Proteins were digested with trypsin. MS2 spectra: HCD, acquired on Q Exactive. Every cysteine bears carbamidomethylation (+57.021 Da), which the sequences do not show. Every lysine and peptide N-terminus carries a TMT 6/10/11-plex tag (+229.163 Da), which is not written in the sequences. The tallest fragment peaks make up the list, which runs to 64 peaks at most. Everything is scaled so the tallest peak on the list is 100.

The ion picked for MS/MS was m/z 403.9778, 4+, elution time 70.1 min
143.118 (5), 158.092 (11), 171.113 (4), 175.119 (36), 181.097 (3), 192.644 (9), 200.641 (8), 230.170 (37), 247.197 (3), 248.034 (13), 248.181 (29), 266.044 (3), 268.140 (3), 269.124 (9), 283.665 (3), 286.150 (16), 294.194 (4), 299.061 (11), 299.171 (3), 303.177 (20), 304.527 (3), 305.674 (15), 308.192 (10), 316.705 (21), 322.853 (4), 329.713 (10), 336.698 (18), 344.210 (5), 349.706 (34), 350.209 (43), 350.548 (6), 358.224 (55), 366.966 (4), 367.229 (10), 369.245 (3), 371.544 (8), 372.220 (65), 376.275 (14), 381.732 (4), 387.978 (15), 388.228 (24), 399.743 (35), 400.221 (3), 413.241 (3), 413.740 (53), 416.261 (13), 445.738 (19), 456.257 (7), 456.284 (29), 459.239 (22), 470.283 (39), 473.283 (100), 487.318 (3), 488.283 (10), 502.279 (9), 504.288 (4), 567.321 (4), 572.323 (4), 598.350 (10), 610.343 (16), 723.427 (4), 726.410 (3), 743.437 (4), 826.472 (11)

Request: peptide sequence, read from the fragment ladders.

Precursor: m/z 403.9778; charge: 4+; neutral mass: 1611.882 Da.

Reading the y ions from the C-terminus, with water plus a proton (19.018) as the start:
y1 175.119: +156.101 = R
y2 303.177: +128.058 = Q
y3 416.261: +113.084 = L/I
y4 473.283: +57.022 = G
y5 610.343: +137.060 = H
y6 723.427: +113.084 = L/I
From the end of the y ladder to the whole peptide (MH+): 889.46 = an open gap

b series, N-terminal residue first, counted from a proton (1.007):
b2 487.318: +486.311 = a gap that fits R + T, after taking off the terminal +229.16 (order open)
b4 743.437: +256.119 = possibly Q + Q

From b 743.437, y 723.427 and the neutral mass: 147.03 = M(+15.99)

Result: [gap 486.311][gap 256.119]M[Oxidation]LHGLQR, incomplete where a mass is shown. Each L may be isoleucine.

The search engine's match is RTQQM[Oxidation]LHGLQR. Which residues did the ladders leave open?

486.311 = [TMT6plex]-RT (calculated 486.312)
256.119 = QQ (calculated 256.117)
The peptide's calculated mass is 1611.883 Da.

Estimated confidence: 99%
Labelled peaks: 175.119 is y_1; 303.177 is y_2; 416.261 is y_3; 473.283 is y_4; 610.343 is y_5; 305.674 is y_5 2+; 723.427 is y_6; 487.318 is b_2; 308.192 is b_3 2+; 743.437 is b_4; 372.220 is b_4 2+; 445.738 is b_5 2+; 502.279 is b_6 2+; 158.092 is y_1-NH3; 286.150 is y_2-NH3; 456.257 is y_4-NH3; 598.350 is b_3-NH3; 726.410 is b_4-NH3; 826.472 is b_5-CH4SO; 387.978 is precursor-CH4SO 4+; 299.171 is internal-GLQ; 230.170 is tag ion; 388.228 is precursor-CH4SO 4+ isotope